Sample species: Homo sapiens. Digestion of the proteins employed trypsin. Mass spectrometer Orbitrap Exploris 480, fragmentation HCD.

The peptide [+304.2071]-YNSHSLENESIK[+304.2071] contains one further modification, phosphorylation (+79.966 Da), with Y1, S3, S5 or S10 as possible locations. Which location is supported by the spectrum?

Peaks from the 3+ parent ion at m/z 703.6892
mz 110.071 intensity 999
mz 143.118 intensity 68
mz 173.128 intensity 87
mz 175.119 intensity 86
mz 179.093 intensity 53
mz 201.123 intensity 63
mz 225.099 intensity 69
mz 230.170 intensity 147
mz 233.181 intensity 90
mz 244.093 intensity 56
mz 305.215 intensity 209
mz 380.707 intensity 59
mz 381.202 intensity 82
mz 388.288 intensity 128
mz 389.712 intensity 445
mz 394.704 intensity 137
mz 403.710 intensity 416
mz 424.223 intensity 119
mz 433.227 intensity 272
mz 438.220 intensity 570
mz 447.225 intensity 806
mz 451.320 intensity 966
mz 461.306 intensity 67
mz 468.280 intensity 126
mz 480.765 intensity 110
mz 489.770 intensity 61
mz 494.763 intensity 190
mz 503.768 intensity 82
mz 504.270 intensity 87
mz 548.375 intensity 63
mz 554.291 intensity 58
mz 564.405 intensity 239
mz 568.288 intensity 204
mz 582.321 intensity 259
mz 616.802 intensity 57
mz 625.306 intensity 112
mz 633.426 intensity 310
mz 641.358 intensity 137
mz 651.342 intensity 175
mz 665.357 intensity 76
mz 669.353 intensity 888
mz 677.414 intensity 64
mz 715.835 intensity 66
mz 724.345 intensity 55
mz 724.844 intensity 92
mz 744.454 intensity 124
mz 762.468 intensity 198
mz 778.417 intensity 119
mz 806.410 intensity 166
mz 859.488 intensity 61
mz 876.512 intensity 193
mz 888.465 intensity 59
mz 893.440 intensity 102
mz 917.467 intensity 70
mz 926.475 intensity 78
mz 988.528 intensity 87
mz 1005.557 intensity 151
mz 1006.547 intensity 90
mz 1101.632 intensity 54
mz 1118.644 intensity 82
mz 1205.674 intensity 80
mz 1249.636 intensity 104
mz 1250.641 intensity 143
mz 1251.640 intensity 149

The residue carrying it is S10: [+304.2071]-YNSHSLENES[+79.9663]IK[+304.2071]. The ion evidence from b5^2+ at 447.225, b7^2+ at 568.288 and b8^2+ at 625.306 matches a modified S10 and not a modification on S5. Placement on S10 fits b4^2+ at 403.710, b5^2+ at 447.225 and b3 at 669.353; placement on S3 does not. b4^2+ at 403.710, b5^2+ at 447.225 and b3 at 669.353 can be matched with the modification on S10, but not with it on Y1.

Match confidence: near certain
Assigned peaks:
ion	m/z
Imm-H	110.071
internal SL-CO	173.128
internal SL	201.123
internal SH	225.099
internal EN	244.093
tag ion	305.215
b4-H2O^2+	394.704
b4^2+	403.710
b5-H2O^2+	438.220
b5^2+	447.225
y1	451.320
b1	468.280
b6-H2O^2+	494.763
b6^2+	503.768
b6^2+ iso1	504.270
y2	564.405
b7^2+	568.288
b2	582.321
b8-NH3^2+	616.802
b8^2+	625.306
y3-H3PO4	633.426
a3	641.358
b3-H2O	651.342
b3	669.353
b10-H3PO4^2+	724.345
b10-H3PO4^2+ iso1	724.844
y4-H3PO4	762.468
a4	778.417
b4	806.410
y5-H3PO4	876.512
b5	893.440
y6-H3PO4	1005.557
y7-H3PO4	1118.644
y8-H3PO4	1205.674